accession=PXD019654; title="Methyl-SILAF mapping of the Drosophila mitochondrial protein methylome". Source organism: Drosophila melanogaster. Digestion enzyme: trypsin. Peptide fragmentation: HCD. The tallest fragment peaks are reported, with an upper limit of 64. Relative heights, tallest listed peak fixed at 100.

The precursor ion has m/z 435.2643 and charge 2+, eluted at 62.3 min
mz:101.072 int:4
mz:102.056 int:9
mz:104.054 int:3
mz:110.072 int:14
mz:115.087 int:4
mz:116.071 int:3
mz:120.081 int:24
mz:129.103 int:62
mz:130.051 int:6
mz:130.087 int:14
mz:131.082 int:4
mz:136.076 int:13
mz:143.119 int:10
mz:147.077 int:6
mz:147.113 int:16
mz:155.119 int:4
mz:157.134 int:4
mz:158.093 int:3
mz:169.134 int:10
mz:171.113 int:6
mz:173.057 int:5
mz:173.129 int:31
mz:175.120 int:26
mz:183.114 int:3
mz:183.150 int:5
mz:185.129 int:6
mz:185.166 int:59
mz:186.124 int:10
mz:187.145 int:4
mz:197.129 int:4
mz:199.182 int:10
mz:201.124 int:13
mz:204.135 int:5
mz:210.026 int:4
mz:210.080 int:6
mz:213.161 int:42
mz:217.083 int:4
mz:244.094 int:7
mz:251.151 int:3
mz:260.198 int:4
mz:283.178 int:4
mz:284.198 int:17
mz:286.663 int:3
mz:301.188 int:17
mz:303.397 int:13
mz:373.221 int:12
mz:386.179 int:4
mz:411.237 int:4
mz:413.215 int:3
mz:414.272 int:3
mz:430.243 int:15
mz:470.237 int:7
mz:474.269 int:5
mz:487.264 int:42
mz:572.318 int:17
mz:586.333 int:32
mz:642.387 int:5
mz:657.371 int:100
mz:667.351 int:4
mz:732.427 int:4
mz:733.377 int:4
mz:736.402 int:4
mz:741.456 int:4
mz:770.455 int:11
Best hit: VLAVGPGTR
Probability: 99%
Alternatives: -
Modified residues: none; Elemental formula: C38H68N12O11; Mass error: +1.1 ppm; Cleavages seen: 6 of 8; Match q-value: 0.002; Protein: 10 kDa heat shock protein, mitochondrial (Dmel\CG11267, Q9VU35); Position in protein: 45-53; Observed mass: 868.514 Da; Order not shown by the fragments: P6-T8
Assigned peaks:
mz:101.072 int:4 <unknown>
mz:102.056 int:9 <unknown>
mz:104.054 int:3 <unknown>
mz:110.072 int:14 <unknown>
mz:115.087 int:4 <unknown>
mz:116.071 int:3 <unknown>
mz:120.081 int:24 <unknown>
mz:129.103 int:62 <unknown>
mz:130.051 int:6 <unknown>
mz:130.087 int:14 <unknown>
mz:131.082 int:4 <unknown>
mz:136.076 int:13 <unknown>
mz:143.119 int:10 <AV-CO internal>
mz:147.077 int:6 <unknown>
mz:147.113 int:16 <unknown>
mz:155.119 int:4 <unknown>
mz:157.134 int:4 <LA-CO internal>
mz:158.093 int:3 <y1-NH3+>
mz:169.134 int:10 <unknown>
mz:171.113 int:6 <AV internal>
mz:173.057 int:5 <unknown>
mz:173.129 int:31 <unknown>
mz:175.120 int:26 <y1+>
mz:183.114 int:3 <unknown>
mz:183.150 int:5 <unknown>
mz:185.129 int:6 <LA internal>
mz:185.166 int:59 <a2+>
mz:186.124 int:10 <unknown>
mz:187.145 int:4 <unknown>
mz:197.129 int:4 <unknown>
mz:199.182 int:10 <unknown>
mz:201.124 int:13 <unknown>
mz:204.135 int:5 <unknown>
mz:210.026 int:4 <unknown>
mz:210.080 int:6 <unknown>
mz:213.161 int:42 <b2+>
mz:217.083 int:4 <unknown>
mz:244.094 int:7 <unknown>
mz:251.151 int:3 <unknown>
mz:260.198 int:4 <unknown>
mz:283.178 int:4 <unknown>
mz:284.198 int:17 <b3+>
mz:286.663 int:3 <unknown>
mz:301.188 int:17 <unknown>
mz:303.397 int:13 <unknown>
mz:373.221 int:12 <unknown>
mz:386.179 int:4 <unknown>
mz:411.237 int:4 <unknown>
mz:413.215 int:3 <y4-NH3+>
mz:414.272 int:3 <unknown>
mz:430.243 int:15 <y4+>
mz:470.237 int:7 <y5-NH3+>
mz:474.269 int:5 <unknown>
mz:487.264 int:42 <y5+>
mz:572.318 int:17 <unknown>
mz:586.333 int:32 <y6+>
mz:642.387 int:5 <unknown>
mz:657.371 int:100 <y7+>
mz:667.351 int:4 <unknown>
mz:732.427 int:4 <unknown>
mz:733.377 int:4 <unknown>
mz:736.402 int:4 <unknown>
mz:741.456 int:4 <unknown>
mz:770.455 int:11 <y8+>